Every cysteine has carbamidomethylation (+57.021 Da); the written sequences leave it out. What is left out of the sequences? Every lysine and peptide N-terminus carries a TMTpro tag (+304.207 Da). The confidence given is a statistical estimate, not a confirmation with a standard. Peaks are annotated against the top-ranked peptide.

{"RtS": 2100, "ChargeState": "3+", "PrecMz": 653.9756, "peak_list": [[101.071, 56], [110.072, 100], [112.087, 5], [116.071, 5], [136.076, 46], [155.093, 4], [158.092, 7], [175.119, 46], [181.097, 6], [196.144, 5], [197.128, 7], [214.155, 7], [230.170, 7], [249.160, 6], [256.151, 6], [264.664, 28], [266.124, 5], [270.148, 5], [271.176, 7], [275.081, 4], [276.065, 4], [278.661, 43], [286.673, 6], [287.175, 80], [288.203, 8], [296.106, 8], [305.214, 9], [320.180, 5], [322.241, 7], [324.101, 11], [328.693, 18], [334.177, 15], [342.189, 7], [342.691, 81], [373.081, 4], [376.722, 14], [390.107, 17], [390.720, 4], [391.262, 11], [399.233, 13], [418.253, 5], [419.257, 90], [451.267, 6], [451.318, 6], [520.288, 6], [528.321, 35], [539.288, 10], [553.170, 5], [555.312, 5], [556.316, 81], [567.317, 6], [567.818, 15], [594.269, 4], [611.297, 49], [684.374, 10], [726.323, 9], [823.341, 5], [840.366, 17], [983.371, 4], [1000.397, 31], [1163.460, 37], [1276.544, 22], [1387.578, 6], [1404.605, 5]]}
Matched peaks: {"175.12": "y1 +R", "288.20": "y2 +L", "451.27": "y3 +Y", "611.30": "y4 +C", "726.32": "y5 +D", "840.37": "y6 +N", "1000.40": "y7 +C", "1163.46": "y8 +Y", "1276.54": "y9 +L", "1404.61": "y10 +Q", "419.26": "b1 +N", "556.32": "b2 +H", "278.66": "b2^2", "684.37": "b3 +Q", "342.69": "b3^2", "399.23": "b4^2 +L", "158.09": "y1-NH3", "271.18": "y2-NH3", "594.27": "y4-NH3", "823.34": "y6-NH3", "983.37": "y7-NH3", "1387.58": "y10-NH3", "539.29": "b2-NH3", "270.15": "b2-NH3^2", "334.18": "b3-NH3^2", "390.72": "b4-NH3^2", "391.26": "a1", "528.32": "a2", "266.12": "int. HQ", "275.08": "int. CN", "276.07": "int. DC", "296.11": "int. YC-CO", "324.10": "int. YC", "390.11": "int. CND", "553.17": "int. YCND", "101.07": "imm(Q)", "110.07": "imm(H)", "112.09": "imm(R-NH3)", "136.08": "imm(Y)", "305.21": "tag ion"}
Putative IDs:
- NHQLYCNDCYLR - very strong
PTMs: only the fixed ones
Formula: C77[13C]7H127N23[15N]2O25S2
Calculated monoisotopic mass: 1958.9052 Da
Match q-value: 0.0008
Protein: LIM domain only protein 7 (LMO7, Q8WWI1)
Residues: 1663-1674
Observed mass: 1958.905 Da
Residues the ladder does not order: none

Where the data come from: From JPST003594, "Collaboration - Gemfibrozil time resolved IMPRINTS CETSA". Biological source: Homo sapiens. Conditions of this sample: strain: PC3; fraction: 7. Protease used: trypsin. MS/MS on Q Exactive, fragmentation by HCD.